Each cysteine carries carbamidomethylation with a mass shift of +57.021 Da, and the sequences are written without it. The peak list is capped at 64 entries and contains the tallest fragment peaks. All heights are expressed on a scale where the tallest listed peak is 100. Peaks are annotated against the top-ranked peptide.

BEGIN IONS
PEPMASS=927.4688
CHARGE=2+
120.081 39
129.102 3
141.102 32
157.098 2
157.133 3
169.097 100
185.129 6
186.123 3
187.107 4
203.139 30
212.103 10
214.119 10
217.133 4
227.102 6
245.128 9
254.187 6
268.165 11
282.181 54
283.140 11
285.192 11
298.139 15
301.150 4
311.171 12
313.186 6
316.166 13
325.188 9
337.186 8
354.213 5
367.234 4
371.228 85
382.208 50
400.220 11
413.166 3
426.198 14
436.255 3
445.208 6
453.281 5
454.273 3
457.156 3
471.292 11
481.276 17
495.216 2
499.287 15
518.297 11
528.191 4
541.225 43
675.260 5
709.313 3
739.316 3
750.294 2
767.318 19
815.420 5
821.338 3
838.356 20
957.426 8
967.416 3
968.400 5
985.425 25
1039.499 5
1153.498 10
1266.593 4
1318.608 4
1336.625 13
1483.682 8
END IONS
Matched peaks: 203.14 = y2 +LA, 371.23 = y4 +PA, 518.30 = y5 +F, 815.42 = y8 +PEA, 157.10 = b2 +VG, 214.12 = b3 +G, 313.19 = b4 +V, 400.22 = b5 +S, 499.29 = b6 +V, 1039.50 = b11, 1336.63 = b14 +PEA, 185.13 = y2-H2O, 382.21 = b5-H2O, 481.28 = b6-H2O, 129.10 = a2, 186.12 = a3, 285.19 = a4, 471.29 = a6, 282.18 = int PAL, 298.14 = int PEA, 301.15 = int GGVS, 311.17 = int VPN, 316.17 = int AFP, 413.17 = int DPEA, 426.20 = int PNVD, 445.21 = int PEAF, 457.16 = int DDPE, 541.23 = int PNVDD, 120.08 = Imm-F
Interpretation: VGGVSVPNVDDPEAFPALA (99%)
Modifications: none
Elemental formula: C83H128N20O28
Precursor error: +1.3 ppm
Matched intensity: 58%
Bonds covered: 9 of 18
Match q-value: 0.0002
Protein match: SERPINE1 mRNA-binding protein 1 isoform X1 (serbp1a, F1Q5Q3)
Measured neutral mass: 1852.923 Da
Order taken from the database: V1-G2, P7-D11, P12-A14, P16-A17, L18-A19

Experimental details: Taxon: Danio rerio. Sample details: material: larval heads. Digestion of the proteins employed trypsin. Instrument | Q Exactive. Processing: isotope clusters collapsed and converted to charge 1; other peaks left as measured.